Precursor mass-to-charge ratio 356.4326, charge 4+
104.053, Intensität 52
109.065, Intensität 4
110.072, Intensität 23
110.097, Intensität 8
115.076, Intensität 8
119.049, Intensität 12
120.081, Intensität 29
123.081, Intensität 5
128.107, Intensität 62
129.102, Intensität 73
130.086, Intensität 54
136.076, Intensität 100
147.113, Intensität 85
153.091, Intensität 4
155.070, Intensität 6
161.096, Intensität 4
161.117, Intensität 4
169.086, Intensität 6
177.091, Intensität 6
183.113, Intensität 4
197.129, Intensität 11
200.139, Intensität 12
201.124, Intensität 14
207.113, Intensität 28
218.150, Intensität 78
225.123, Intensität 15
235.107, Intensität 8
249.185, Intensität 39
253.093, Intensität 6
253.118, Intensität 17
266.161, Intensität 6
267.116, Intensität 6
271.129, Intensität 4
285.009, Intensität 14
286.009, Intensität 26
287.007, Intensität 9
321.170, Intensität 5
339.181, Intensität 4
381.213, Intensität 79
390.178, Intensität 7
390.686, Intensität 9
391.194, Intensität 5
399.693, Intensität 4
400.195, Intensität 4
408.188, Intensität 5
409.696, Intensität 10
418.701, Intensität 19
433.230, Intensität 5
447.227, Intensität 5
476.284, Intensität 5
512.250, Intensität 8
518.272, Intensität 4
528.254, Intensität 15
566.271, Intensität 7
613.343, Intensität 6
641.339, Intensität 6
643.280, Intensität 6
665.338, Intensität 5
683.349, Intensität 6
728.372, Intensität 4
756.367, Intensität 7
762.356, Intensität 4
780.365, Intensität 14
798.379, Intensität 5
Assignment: (ac)-LDHKFDLMYAK
Probability correct: 0.85
Mass error: -0.0 ppm
Share of listed intensity explained: 75%
Observed mass: 1421.701 Da
Assignments: 104.053 -> immonium M, 110.072 -> immonium H, 120.081 -> immonium F, 128.107 -> a1+, 129.102 -> y1-H2O+, 130.086 -> y1-NH3+, 136.076 -> immonium Y, 147.113 -> y1+, 200.139 -> y2-H2O+, 201.124 -> y2-NH3+, 207.113 -> int. YA-CO, 218.150 -> y2+, 235.107 -> int. YA, 253.093 -> int. DH, 253.118 -> b2-H2O+, 266.161 -> int. HK, 271.129 -> b2+, 339.181 -> y8+++, 381.213 -> y3+, 390.178 -> b3-H2O+, 390.686 -> b6-H2O++, 391.194 -> int. KFD, 399.693 -> b6++, 408.188 -> b3+, 447.227 -> b7-H2O++, 512.250 -> y4+, 518.272 -> b4-H2O+, 528.254 -> int. DHKF, 665.338 -> b5-H2O+, 683.349 -> b5+, 780.365 -> b6-H2O+, 798.379 -> b6+

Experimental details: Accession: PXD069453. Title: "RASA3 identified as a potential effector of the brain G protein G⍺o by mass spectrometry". Organism of origin: Mus musculus. Experimental condition: material: whole brain lysate immunoprecipitate; treatment: anti-Gαo IP, GDP; dose: 100 µM nucleotide; extract: gel plug in-gel tryptic digest. The enzyme used for digestion was trypsin. Fragmentation was carried out by HCD, with Q Exactive Plus as the instrument.